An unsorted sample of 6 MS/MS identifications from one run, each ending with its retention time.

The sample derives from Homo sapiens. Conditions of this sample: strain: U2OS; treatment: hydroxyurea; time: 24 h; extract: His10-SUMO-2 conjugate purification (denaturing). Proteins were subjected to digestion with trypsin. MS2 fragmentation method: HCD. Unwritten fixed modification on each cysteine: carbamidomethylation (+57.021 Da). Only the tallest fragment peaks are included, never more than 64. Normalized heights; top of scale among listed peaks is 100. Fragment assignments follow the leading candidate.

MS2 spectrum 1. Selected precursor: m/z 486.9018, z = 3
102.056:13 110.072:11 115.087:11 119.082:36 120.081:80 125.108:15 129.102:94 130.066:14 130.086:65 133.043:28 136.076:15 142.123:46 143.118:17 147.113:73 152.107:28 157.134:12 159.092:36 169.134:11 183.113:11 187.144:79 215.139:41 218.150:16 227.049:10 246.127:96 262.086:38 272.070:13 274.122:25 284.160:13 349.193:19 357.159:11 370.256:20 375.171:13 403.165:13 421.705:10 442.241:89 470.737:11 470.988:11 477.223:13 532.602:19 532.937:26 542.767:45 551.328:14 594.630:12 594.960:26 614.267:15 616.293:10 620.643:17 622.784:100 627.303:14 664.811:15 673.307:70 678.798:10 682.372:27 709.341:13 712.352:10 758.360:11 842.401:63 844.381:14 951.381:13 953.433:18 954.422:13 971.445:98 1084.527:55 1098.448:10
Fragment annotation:
- y1 +K, 147.113
- y4 +RTF, 551.328
- y5 +M, 682.372
- y6 +C, 842.401
- y6²⁺, 421.705
- y7 +E, 971.445
- y8 +L, 1084.527
- y8²⁺, 542.767
- y9²⁺ +C, 622.784
- y10²⁺ +T, 673.307
- b2 +LT, 215.139
- b3 +C, 375.171
- y1-H2O, 129.102
- y1-NH3, 130.086
- y7-H2O, 953.433
- y7-NH3, 954.422
- y7-H2O²⁺, 477.223
- y9-NH3²⁺, 614.267
- b3-H2O, 357.159
- a2, 187.144
- internal CL-CO, 246.127
- internal TC, 262.086
- internal CL, 274.122
- internal CLE, 403.165
- imm(E), 102.056
- imm(F), 120.081
- imm(C(cam)), 133.043
Peptide candidates:
1. LTCLECMRTFK, probability 99%
RT: 47.2 min

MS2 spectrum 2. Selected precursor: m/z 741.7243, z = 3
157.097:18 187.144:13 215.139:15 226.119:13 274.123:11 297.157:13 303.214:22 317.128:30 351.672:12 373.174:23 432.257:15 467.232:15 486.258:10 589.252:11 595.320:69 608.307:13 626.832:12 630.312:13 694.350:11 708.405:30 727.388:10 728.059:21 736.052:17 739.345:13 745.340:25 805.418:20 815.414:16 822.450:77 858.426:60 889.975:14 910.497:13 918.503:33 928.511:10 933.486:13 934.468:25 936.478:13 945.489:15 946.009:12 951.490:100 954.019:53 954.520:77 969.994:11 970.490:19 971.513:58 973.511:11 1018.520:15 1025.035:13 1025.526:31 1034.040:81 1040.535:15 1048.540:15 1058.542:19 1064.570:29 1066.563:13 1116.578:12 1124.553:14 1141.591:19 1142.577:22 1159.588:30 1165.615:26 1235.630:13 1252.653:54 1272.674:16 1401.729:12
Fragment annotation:
- y2 +RK, 303.214
- y3 +E, 432.257
- y4 +Y, 595.320
- y5 +L, 708.405
- y6 +N, 822.450
- y7 +E, 951.490
- y8 +L, 1064.570
- y9 +T, 1165.615
- y10 +S, 1252.653
- y10²⁺, 626.832
- y15²⁺, 918.503
- y16²⁺ +A, 954.019
- y17²⁺ +C, 1034.040
- b1 +[+43.0058]-I, 157.097
- b2 +C, 317.128
- b6, 745.340
- b6²⁺, 373.174
- b7 +L, 858.426
- b8 +I, 971.513
- b8²⁺, 486.258
- b9 +S, 1058.542
- b10 +T, 1159.588
- b11 +L, 1272.674
- b12 +E, 1401.729
- y6-NH3, 805.418
- y7-H2O, 933.486
- y7-NH3, 934.468
- y10-NH3, 1235.630
- y17-H2O²⁺, 1025.035
- y17-NH3²⁺, 1025.526
- b9-H2O, 1040.535
- precursor-NH3³⁺, 736.052
- internal TL-CO, 187.144
- internal TL, 215.139
- y16²⁺ iso1, 954.520
Peptide candidates:
1. [+43.0058]-ICASNRLISTLENLYERK, probability 99%
RT: 89.6 min

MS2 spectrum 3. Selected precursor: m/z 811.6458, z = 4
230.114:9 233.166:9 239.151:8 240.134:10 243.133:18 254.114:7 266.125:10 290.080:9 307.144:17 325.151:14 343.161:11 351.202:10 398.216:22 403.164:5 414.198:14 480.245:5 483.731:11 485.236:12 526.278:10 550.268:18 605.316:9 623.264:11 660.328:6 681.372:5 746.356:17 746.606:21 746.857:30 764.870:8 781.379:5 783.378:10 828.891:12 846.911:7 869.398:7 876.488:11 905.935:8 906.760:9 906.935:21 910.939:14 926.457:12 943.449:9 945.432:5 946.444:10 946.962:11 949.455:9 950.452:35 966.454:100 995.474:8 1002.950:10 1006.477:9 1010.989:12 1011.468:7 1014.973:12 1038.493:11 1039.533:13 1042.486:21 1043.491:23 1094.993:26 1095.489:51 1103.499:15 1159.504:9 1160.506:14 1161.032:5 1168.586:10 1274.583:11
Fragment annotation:
- y2 +CK, 307.144
- y5 +CGV, 623.264
- y7 +FV, 869.398
- y8 +P, 966.454
- y8²⁺, 483.731
- y25⁴⁺, 746.356
- b3 +IFH, 398.216
- b4 +Q, 526.278
- b8, 926.457
- b10 +LE, 1168.586
- b14²⁺, 846.911
- b15²⁺ +Q, 910.939
- b16²⁺ +A, 946.444
- b17²⁺ +E, 1010.989
- a2, 233.166
- y25⁴⁺ iso1, 746.606
- y25⁴⁺ iso2, 746.857
Peptide candidates:
1. IFHQATDLLEHQCVQAEQKPFVCGVCK isolated at M+1, probability 90%
RT: 58.0 min

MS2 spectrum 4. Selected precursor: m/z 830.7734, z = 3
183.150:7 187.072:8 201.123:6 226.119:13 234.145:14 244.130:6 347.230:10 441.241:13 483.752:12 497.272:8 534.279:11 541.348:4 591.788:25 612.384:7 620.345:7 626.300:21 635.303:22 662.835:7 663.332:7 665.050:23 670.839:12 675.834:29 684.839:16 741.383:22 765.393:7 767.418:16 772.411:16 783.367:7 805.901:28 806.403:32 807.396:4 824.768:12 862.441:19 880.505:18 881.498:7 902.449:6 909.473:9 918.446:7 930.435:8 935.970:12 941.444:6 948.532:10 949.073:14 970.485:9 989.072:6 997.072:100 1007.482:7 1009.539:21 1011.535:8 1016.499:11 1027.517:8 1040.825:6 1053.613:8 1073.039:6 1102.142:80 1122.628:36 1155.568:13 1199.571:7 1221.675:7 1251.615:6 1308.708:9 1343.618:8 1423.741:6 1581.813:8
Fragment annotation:
- y2 +SK, 234.145
- y3 +L, 347.230
- y5 +CI, 620.345
- y6 +F, 767.418
- y7 +L, 880.505
- y8 +E, 1009.539
- y9 +L, 1122.628
- y10 +V, 1221.675
- y11 +S, 1308.708
- y12 +D, 1423.741
- y14 +GT, 1581.813
- b5, 541.348
- b6 +A, 612.384
- b7 +C, 772.411
- b8 +H, 909.473
- b9²⁺ +G, 483.752
- b10²⁺ +T, 534.279
- b11²⁺ +D, 591.788
- b12²⁺ +S, 635.303
- b13²⁺ +V, 684.839
- b14²⁺ +L, 741.383
- b15²⁺ +E, 805.901
- b16²⁺ +L, 862.441
- b17²⁺ +F, 935.970
- b12-H2O²⁺, 626.300
- b13-H2O²⁺, 675.834
- b18-NH3²⁺, 1007.482
- precursor-H2O³⁺, 824.768
- internal LS, 201.123
- b15²⁺ iso1, 806.403
Peptide candidates:
1. TGRILACHGTDSVLELFCILSK, probability 90%
RT: 86.6 min

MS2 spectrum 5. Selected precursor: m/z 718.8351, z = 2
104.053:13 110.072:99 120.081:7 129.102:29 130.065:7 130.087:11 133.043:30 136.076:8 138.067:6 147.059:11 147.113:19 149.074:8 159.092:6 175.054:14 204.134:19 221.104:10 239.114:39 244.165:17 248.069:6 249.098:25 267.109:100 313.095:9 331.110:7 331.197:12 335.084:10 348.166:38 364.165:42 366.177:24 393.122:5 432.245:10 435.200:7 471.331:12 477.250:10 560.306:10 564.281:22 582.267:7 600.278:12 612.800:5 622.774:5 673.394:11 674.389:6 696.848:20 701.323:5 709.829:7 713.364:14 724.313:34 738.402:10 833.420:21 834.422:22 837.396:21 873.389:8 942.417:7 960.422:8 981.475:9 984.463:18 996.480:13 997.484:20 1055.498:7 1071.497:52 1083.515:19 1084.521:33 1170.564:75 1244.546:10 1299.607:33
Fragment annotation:
- y1 +K, 147.113
- y2 +G, 204.134
- y3 +C, 364.165
- y4 +L, 477.250
- y5 +S, 564.281
- y6 +C, 724.313
- y7 +I, 837.396
- y8 +F, 984.463
- y9 +S, 1071.497
- y10 +V, 1170.564
- y11 +E, 1299.607
- b2 +HE, 267.109
- b3 +V, 366.177
- b5 +SF, 600.278
- b6 +I, 713.364
- b7 +C, 873.389
- b8 +S, 960.422
- y1-H2O, 129.102
- y1-NH3, 130.087
- b2-H2O, 249.098
- b3-H2O, 348.166
- b4-H2O, 435.200
- b5-H2O, 582.267
- b8-H2O, 942.417
- b9-H2O, 1055.498
- a2, 239.114
- precursor-H2O²⁺, 709.829
- internal CS, 248.069
- imm(H), 110.072
- imm(F), 120.081
- imm(C(cam)), 133.043
Peptide candidates:
1. HEVSFICSLCGK, probability 99%
RT: 51.7 min

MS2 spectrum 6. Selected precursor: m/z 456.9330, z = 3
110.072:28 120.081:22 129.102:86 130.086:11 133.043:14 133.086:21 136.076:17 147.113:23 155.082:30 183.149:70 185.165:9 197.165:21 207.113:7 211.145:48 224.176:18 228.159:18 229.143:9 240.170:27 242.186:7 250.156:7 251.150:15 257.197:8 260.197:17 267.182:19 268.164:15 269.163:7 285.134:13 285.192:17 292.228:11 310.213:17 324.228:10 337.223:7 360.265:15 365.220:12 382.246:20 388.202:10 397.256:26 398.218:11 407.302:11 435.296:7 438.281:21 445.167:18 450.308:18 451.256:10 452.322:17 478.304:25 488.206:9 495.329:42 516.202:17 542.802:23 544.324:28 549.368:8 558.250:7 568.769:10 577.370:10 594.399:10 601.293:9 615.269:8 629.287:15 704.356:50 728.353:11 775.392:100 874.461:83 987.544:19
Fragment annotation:
- y1 +K, 147.113
- y2 +L, 260.197
- y3 +H, 397.256
- y4 +F, 544.324
- y5 +C, 704.356
- y6 +A, 775.392
- y6²⁺, 388.202
- y7 +V, 874.461
- y8 +I, 987.544
- y9²⁺ +P, 542.802
- b2 +[+43.0058]-KL, 285.192
- b3 +P, 382.246
- b4 +I, 495.329
- b5 +V, 594.399
- y1-H2O, 129.102
- y1-NH3, 130.086
- y2-H2O, 242.186
- b2-H2O, 267.182
- b2-NH3, 268.164
- b3-NH3, 365.220
- b4-NH3, 478.304
- b5-NH3, 577.370
- a2, 257.197
- precursor-NH3³⁺, 451.256
- internal LP-CO, 183.149
- internal LP, 211.145
- internal HL, 251.150
- internal FH, 285.134
- internal PIV, 310.213
- internal LPI, 324.228
- internal FHL, 398.218
- internal CFH, 445.167
- internal ACFH, 516.202
- internal CFHL, 558.250
- imm(H), 110.072
- imm(F), 120.081
- imm(C(cam)), 133.043
Peptide candidates:
1. [+43.0058]-KLPIVACFHLK, probability 99%
RT: 68.4 min